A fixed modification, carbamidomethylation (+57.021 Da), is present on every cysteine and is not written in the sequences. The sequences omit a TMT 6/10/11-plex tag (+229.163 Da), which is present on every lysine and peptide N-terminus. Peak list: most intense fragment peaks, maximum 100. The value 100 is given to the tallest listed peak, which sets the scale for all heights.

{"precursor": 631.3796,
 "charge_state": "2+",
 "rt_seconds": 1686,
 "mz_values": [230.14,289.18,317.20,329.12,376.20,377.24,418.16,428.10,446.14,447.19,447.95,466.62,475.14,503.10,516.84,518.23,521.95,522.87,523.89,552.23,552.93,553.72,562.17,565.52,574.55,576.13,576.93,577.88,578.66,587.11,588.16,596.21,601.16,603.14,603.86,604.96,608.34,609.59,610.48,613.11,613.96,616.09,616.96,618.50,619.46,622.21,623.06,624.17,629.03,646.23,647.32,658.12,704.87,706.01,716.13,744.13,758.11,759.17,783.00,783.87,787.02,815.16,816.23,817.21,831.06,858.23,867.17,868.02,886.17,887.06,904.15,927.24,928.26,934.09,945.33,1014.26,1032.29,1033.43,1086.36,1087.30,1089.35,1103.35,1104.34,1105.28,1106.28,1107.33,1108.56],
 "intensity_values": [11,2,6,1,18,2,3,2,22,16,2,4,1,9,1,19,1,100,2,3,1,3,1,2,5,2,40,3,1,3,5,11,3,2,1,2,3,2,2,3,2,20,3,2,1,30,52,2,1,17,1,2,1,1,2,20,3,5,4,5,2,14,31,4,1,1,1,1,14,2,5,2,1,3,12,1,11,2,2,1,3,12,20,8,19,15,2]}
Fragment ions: 376.20 is y_1 | 518.23 is y_3 | 646.23 is y_4 | 816.23 is y_6 | 945.33 is y_7 | 317.20 is b_1 | 446.14 is b_2 | 503.10 is b_3 | 616.09 is b_4 | 744.13 is b_5 | 815.16 is b_6 | 886.17 is b_7 | 428.10 is b_2-H2O | 289.18 is a_1 | 418.16 is a_2 | 588.16 is a_4 | 622.21 is parent-H2O^2 | 623.06 is parent-NH3^2 | 377.24 is y_1 iso1 | 616.96 is b_4 iso1 | 647.32 is y_4 iso1 | 817.21 is y_6 iso1 | 887.06 is b_7 iso1
Possible peptides:
1. SEGIQAAK - secure
Mods: only the fixed ones | Elemental formula: C49[13C]8H98N12[15N]2O17 | Intensity explained: 45% | Backbone bonds with an ion: 7 of 7 | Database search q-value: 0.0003 | Protein match: Zinc finger ZZ-type and EF-hand domain-containing protein 1 (Zzef1, Q5SSH7) | Organism: Mus musculus | Measured neutral mass: 1260.745 Da | Order not shown by the fragments: none

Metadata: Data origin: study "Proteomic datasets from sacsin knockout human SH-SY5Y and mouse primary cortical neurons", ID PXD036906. Sample: Mus musculus. Peptides were generated by digestion with trypsin. Method used for fragmentation: CID. Fragment tolerance: 0.5 m/z.